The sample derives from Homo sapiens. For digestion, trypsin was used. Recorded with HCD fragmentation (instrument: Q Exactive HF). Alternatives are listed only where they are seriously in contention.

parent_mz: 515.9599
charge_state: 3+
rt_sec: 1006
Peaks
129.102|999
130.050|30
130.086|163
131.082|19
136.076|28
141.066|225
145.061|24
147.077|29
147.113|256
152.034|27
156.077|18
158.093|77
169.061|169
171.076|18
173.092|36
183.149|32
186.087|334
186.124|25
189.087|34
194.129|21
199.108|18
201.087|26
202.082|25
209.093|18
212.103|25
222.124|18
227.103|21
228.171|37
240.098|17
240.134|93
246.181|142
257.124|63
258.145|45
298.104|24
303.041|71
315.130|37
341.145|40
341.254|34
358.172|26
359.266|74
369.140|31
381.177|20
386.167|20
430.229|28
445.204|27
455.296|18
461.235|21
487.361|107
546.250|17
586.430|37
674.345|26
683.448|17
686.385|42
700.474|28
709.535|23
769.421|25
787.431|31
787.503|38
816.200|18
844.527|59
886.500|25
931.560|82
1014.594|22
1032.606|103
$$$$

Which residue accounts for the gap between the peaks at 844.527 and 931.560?
With a residue mass of 87.032, serine (S) matches the gap of 87.033.

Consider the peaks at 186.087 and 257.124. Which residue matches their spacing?
The gap is 71.037, which matches alanine (A), residue mass 71.037.

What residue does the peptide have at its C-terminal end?
K = lysine.

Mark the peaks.
* 129.10 = y1-H2O+
* 130.09 = y1-NH3+
* 145.06 = internal-SG
* 147.11 = y1+
* 158.09 = a2+
* 169.06 = b2-NH3+
* 171.08 = internal-TS-H2O
* 173.09 = internal-AE-CO
* 186.09 = b2+
* 189.09 = internal-TS
* 201.09 = internal-AE
* 202.08 = internal-SN
* 228.17 = y2-H2O+
* 240.10 = b3-NH3+
* 240.13 = internal-EK-H2O
* 246.18 = y2+
* 257.12 = b3+
* 258.15 = internal-EK
* 315.13 = internal-NAE
* 341.25 = y3-H2O+
* 358.17 = a4+
* 359.27 = y3+
* 369.14 = b4-NH3+
* 386.17 = b4+
* 430.23 = internal-AEKT
* 455.30 = internal-NVKI
* 487.36 = y4+
* 586.43 = y5+
* 683.45 = y6-NH3+
* 700.47 = y6+
* 787.50 = y7+
* 844.53 = y8+
* 931.56 = y9+
* 1014.59 = y10-H2O+
* 1032.61 = y10+

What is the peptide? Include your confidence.
ANAEKTSGSNVKIVK
P(correct): 0.99
Other candidates: none found

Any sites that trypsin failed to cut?
missed=2; after K5 and K12.

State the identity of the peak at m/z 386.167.
The signal at m/z 386.167 corresponds to b4+, namely the first 4 residues (ANAE), charge 1+.

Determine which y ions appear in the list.
y1, y2, y3, y4, y5, y6, y7, y8, y9 and y10.

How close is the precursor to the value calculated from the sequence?
Taking 515.9580 as the calculated m/z, the error equals +3.7 ppm.